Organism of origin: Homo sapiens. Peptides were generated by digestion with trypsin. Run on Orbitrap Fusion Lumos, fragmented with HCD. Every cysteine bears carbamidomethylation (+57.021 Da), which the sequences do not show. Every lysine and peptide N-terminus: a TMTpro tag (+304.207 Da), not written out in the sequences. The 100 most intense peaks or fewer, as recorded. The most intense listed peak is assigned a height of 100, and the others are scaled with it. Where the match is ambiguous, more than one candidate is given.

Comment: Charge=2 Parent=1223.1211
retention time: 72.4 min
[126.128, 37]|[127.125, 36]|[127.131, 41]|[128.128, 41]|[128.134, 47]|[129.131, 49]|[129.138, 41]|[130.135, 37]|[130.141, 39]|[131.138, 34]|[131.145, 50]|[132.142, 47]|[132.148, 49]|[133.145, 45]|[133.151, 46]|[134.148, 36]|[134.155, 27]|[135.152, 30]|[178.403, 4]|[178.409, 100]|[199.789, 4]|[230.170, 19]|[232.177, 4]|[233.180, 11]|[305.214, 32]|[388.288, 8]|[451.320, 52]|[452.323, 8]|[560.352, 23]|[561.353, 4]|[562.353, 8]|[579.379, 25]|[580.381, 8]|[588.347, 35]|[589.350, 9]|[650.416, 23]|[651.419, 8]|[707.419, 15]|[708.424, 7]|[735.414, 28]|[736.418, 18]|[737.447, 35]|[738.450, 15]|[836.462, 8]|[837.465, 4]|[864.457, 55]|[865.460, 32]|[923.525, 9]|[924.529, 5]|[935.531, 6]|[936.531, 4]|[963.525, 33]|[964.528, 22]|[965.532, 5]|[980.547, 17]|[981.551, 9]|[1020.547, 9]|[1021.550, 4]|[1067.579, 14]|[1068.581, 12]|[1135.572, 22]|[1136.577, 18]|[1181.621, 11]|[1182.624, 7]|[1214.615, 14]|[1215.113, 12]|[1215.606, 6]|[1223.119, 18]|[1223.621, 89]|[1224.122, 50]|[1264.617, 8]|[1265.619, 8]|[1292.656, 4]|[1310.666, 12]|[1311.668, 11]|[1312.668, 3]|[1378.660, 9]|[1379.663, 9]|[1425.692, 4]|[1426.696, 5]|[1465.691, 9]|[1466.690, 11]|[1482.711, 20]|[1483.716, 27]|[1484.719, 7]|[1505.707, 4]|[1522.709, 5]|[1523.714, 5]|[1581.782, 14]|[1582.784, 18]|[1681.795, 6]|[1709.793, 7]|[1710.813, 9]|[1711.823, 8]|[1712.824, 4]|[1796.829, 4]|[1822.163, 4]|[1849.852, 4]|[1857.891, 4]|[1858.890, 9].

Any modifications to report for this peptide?
No, nothing to report.

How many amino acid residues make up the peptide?
16 residues long.

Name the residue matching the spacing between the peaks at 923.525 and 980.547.
The difference is 57.022, which corresponds to glycine (G), residue mass 57.021.

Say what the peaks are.
451.320 = y1+ +K | 579.379 = y2+ +Q | 650.416 = y3+ +A | 737.447 = y4+ +S | 923.525 = y5+ +W | 980.547 = y6+ +G | 1067.579 = y7+ +S | 1181.621 = y8+ +N | 1310.666 = y9+ +E | 1425.692 = y10+ +D | 1482.711 = y11+ +G | 1581.782 = y12+ +V | 1710.813 = y13+ +E | 1857.891 = y14+ +F | 588.347 = b2+ +PW | 735.414 = b3+ +F | 864.457 = b4+ +E | 963.525 = b5+ +V | 1020.547 = b6+ +G | 1135.572 = b7+ +D | 1264.617 = b8+ +E | 1378.660 = b9+ +N | 1465.691 = b10+ +S | 1522.709 = b11+ +G | 562.353 = y2-NH3+ | 1292.656 = y9-H2O+ | 560.352 = a2+ | 707.419 = a3+ | 836.462 = a4+ | 935.531 = a5+ | 1214.615 = precursor-NH3++ | 1223.119 = precursor++ | 305.214 = cleaved tag | 126.128 = reporter ion | 127.125 = reporter ion | 127.131 = reporter ion | 128.128 = reporter ion | 128.134 = reporter ion | 129.131 = reporter ion | 129.138 = reporter ion | 130.135 = reporter ion | 130.141 = reporter ion | 131.138 = reporter ion | 131.145 = reporter ion | 132.142 = reporter ion | 132.148 = reporter ion | 133.145 = reporter ion | 133.151 = reporter ion | 134.148 = reporter ion | 134.155 = reporter ion | 135.152 = reporter ion | 452.323 = y1+ isotope | 561.353 = a2+ isotope | 580.381 = y2+ isotope | 589.350 = b2+ isotope | 651.419 = y3+ isotope | 708.424 = a3+ isotope | 736.418 = b3+ isotope | 738.450 = y4+ isotope | 837.465 = a4+ isotope | 865.460 = b4+ isotope | 924.529 = y5+ isotope | 936.531 = a5+ isotope | 964.528 = b5+ isotope | 965.532 = b5+ 2nd isotope | 981.551 = y6+ isotope | 1021.550 = b6+ isotope | 1068.581 = y7+ isotope | 1136.577 = b7+ isotope | 1182.624 = y8+ isotope | 1215.113 = precursor-NH3++ isotope | 1215.606 = precursor-NH3++ 2nd isotope | 1265.619 = b8+ isotope | 1311.668 = y9+ isotope | 1312.668 = y9+ 2nd isotope | 1379.663 = b9+ isotope | 1426.696 = y10+ isotope | 1466.690 = b10+ isotope | 1483.716 = y11+ isotope | 1484.719 = y11+ 2nd isotope | 1523.714 = b11+ isotope | 1582.784 = y12+ isotope | 1711.823 = y13+ isotope | 1712.824 = y13+ 2nd isotope | 1858.890 = y14+ isotope

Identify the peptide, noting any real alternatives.
- PWFEVGDENSGWSAQK (near certain)

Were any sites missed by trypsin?
Zero.

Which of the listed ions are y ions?
y1, y2, y3, y4, y5, y6, y7, y8, y9, y10, y11, y12, y13 and y14.

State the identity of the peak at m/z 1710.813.
Peak at m/z 1710.813, assigned y13+: the last 13 residues (EVGDENSGWSAQK), charge 1+.